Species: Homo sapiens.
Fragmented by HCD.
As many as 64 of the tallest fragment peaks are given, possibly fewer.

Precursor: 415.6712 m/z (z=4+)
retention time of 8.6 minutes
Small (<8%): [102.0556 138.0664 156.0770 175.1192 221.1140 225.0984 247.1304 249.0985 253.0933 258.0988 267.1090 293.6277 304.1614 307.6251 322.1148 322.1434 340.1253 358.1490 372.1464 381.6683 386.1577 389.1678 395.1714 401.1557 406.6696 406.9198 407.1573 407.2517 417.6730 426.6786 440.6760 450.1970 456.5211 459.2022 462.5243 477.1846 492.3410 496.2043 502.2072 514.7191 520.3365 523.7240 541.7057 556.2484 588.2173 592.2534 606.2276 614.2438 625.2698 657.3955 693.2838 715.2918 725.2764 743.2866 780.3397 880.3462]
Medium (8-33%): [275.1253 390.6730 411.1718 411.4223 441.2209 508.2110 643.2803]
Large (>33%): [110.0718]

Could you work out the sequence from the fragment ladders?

Precursor m/z 415.6712 at 4+ works out to 1658.656 Da neutral mass.

y series, read from the C-terminus, starting from water plus a proton (19.018):
y1 175.1192: +156.1014 = R
y2 304.1614: +129.0422 = E
y3 441.2209: +137.0595 = H
y4 556.2484: +115.0275 = D
y5 643.2803: +87.0319 = S
y6 780.3397: +137.0594 = H
From the final y ion to the whole peptide (MH+): 879.32 = a gap of unknown composition

b series (read from the N-terminus; start 1.007, a proton):
b2 275.1253: +274.1180 = tentatively H + H
b4 477.1846: +202.0593 = possibly A + M, or D + S (order not shown)
b5 614.2438: +137.0592 = H
b6 743.2866: +129.0428 = E
b7 880.3462: +137.0596 = H

Combined: {274.1180}{202.0593}HEHHSDHER. These steps give only the mass of each gap.

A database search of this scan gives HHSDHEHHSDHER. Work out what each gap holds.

274.1180 Da is HH, whose residues add up to 274.118.
202.0593 Da is SD, whose residues add up to 202.059.
Whole peptide: calculated 1658.668 Da, measured 1658.656.

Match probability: 90%
Fragment ions:
  175.12 y1 +R
  304.16 y2 +E
  441.22 y3 +H
  221.11 y3^2
  556.25 y4 +D
  643.28 y5 +S
  322.14 y5^2
  780.34 y6 +H
  390.67 y6^2
  459.20 y7^2 +H
  523.72 y8^2 +E
  592.25 y9^2 +H
  395.17 y9^3
  693.28 y11^2 +SD
  462.52 y11^3
  508.21 y12^3 +H
  275.13 b2 +HH
  138.07 b2^2
  477.18 b4 +SD
  614.24 b5 +H
  307.63 b5^2
  743.29 b6 +E
  372.15 b6^2
  880.35 b7 +H
  440.68 b7^2
  407.16 b10^3 +HSD
  625.27 y5-H2O
  381.67 y6-H2O^2
  450.20 y7-H2O^2
  514.72 y8-H2O^2
  725.28 b6-H2O
  247.13 a2
  715.29 a6
  411.17 prec-H2O^4
  411.42 prec-NH3^4
  225.10 int(HS)
  249.10 int(HE-H2O)
  253.09 int(DH)
  267.11 int(HE)
  322.11 int(HSD-H2O)
  340.13 int(HSD)
  102.06 Imm-E
  110.07 Imm-H